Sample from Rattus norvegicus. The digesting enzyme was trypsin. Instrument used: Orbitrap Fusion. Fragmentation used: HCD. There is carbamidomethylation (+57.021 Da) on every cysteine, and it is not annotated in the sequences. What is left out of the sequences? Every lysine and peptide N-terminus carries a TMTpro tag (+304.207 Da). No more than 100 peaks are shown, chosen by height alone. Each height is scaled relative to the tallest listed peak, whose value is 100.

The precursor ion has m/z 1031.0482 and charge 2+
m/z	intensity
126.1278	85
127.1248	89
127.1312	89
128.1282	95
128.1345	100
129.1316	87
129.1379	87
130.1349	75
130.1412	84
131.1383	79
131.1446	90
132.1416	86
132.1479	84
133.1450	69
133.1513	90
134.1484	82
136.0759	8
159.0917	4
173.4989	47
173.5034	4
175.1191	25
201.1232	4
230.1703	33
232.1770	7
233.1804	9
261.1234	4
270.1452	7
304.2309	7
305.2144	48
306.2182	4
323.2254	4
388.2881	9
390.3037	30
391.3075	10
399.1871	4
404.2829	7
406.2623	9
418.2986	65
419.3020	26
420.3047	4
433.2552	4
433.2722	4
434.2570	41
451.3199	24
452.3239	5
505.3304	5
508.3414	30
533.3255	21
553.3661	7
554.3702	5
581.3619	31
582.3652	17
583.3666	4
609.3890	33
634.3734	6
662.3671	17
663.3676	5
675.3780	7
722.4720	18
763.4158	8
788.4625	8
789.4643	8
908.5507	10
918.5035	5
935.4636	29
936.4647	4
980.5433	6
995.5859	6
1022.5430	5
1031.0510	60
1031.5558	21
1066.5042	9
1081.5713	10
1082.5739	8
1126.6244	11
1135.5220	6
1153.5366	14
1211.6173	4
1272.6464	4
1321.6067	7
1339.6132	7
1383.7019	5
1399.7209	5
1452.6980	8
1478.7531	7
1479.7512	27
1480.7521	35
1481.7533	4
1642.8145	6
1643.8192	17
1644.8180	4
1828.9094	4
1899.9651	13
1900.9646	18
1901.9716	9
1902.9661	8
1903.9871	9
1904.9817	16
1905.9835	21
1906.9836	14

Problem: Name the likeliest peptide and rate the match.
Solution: EVETGDMSWLTGK [firm]

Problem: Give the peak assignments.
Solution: 126.13 reporter | 127.12 reporter | 127.13 reporter | 128.13 reporter | 128.13 reporter | 129.13 reporter | 129.14 reporter | 130.13 reporter | 130.14 reporter | 131.14 reporter | 131.14 reporter | 132.14 reporter | 132.15 reporter | 133.15 reporter | 133.15 reporter | 134.15 reporter | 159.09 immonium W | 305.21 tag ion | 306.22 tag ion 13C | 406.26 a1 | 434.26 b1 | 451.32 y1 | 452.32 y1 13C | 505.33 a2 | 508.34 y2 | 533.33 b2 | 609.39 y3 | 634.37 a3 | 662.37 b3 | 663.37 b3 13C | 722.47 y4 | 763.42 b4 | 908.55 y5 | 935.46 b6 | 936.46 b6 13C | 995.59 y6 | 1031.05 precursor^2 | 1031.56 precursor^2 13C | 1066.50 b7 | 1126.62 y7 | 1135.52 b8-H2O | 1153.54 b8 | 1321.61 b9-H2O | 1339.61 b9 | 1399.72 y10 | 1452.70 b10

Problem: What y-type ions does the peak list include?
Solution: y1, y2, y3, y4, y5, y6, y7 and y10.